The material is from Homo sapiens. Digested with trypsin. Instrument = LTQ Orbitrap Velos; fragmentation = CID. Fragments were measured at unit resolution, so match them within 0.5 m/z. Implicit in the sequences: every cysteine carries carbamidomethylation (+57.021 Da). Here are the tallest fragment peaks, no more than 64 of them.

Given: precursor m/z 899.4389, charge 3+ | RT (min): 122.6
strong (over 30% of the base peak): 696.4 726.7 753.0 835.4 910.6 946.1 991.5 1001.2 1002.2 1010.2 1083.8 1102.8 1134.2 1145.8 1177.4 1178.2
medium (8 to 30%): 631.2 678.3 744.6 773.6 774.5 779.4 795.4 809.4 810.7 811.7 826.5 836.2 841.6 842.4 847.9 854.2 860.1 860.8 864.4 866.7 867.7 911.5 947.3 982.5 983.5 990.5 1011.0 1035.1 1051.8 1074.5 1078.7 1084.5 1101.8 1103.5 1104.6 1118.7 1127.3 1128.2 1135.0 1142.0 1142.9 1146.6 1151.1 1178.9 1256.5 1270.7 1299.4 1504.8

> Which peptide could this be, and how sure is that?
VGWSTM[+15.9949]QASLDLGTDK[+8.0142]FGFGFGGTGK[+8.0142]
Estimated confidence: 99%

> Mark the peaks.
1083.8 (y21^2+), 946.1 (y19^2+), 1134.2 (y22^2+), 1177.4 (y23^2+), 1010.2 (y20^2+), 753.0 (y15^2+), 696.4 (y14^2+), 835.4 (y9), 910.6 (y18^2+), 678.3 (b6), 982.5 (y10), 810.7 (y16^2+), 866.7 (y25^3+ or y17^2+), 1118.7 (y11), 983.5 (y10 isotope), 836.2 (y9 isotope), 631.2 (y7), 1299.4 (y25^2+), 1270.7 (y24^2+), 1504.8 (y15)

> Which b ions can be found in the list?
b6.

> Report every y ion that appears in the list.
y7, y9, y10, y11, y14, y15, y16, y18, y19, y20, y21, y22, y23, y24 and y25.